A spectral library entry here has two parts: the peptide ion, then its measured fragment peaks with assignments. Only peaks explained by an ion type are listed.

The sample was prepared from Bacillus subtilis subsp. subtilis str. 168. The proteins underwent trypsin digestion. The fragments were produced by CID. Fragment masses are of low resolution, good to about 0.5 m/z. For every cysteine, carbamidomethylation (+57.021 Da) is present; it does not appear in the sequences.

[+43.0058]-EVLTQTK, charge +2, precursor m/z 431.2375
147.10 3 y1
173.04 17 b1
248.12 6 y2
272.06 18 b2
345.17 4 y6^2+
376.30 10 y3
385.15 24 b3
386.18 3 b3 isotope
422.20 100 p-H2O^2+
477.25 43 y4
590.34 37 y5
689.44 41 y6
715.38 4 b6
Reliability: 90%

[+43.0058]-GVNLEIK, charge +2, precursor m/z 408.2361
130.10 4 y1-NH3
147.14 13 y1
172.13 3 a2
200.11 9 b2
260.22 11 y2
314.10 11 b3
389.24 21 y3
399.37 100 p-H2O^2+
427.27 13 b4
502.44 17 y4
539.33 3 b5-NH3
556.21 22 b5
557.21 4 b5 isotope
616.40 60 y5
652.33 4 b6-NH3
669.29 36 b6
715.49 11 y6
Reliability: 85%